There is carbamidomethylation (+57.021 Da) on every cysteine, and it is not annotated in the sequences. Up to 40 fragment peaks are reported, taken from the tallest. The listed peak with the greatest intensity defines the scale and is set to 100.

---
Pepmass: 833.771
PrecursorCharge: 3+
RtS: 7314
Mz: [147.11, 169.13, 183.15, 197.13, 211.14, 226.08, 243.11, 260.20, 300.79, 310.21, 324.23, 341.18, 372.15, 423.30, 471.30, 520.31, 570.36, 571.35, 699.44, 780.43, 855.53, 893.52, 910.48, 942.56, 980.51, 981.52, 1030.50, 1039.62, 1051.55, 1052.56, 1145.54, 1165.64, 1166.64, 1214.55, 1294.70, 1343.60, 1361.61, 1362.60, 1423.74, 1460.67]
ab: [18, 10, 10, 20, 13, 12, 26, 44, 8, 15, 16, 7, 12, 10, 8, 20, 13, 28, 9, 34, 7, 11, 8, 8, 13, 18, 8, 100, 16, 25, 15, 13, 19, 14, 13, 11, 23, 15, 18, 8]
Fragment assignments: 147.11 -> y1, 260.20 -> y2, 571.35 -> y5, 699.44 -> y6, 855.53 -> y8, 942.56 -> y9, 1039.62 -> y10, 520.31 -> y10(2+), 197.13 -> b2, 310.21 -> b3, 423.30 -> b4, 570.36 -> b5, 1030.50 -> b9, 1145.54 -> b10, 1361.61 -> b12, 1460.67 -> b13, 1214.55 -> b11-H2O, 1343.60 -> b12-H2O, 169.13 -> a2, 183.15 -> internal-PL-CO, 211.14 -> internal-PL, 324.23 -> internal-PLL, 341.18 -> internal-VPSG, 471.30 -> internal-PLLF
Assignment: VPLLFSDEEDSEVPSGVKPVDLK - 98%
Mods: none | Molecular formula: C112H179N25O39 | Monoisotopic mass: 2498.2792 Da | Bonds covered: 14 of 22 | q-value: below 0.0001

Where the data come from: The biological source of the sample is Rattus norvegicus. Sample details: strain: Sprague-Dawley; material: liver; treatment: disulfiram; dose: 100 mg/kg body weight; medium: standard diet; time: 12 weeks. Protein cleavage by trypsin. Spectra from Q Exactive, fragmentation method HCD.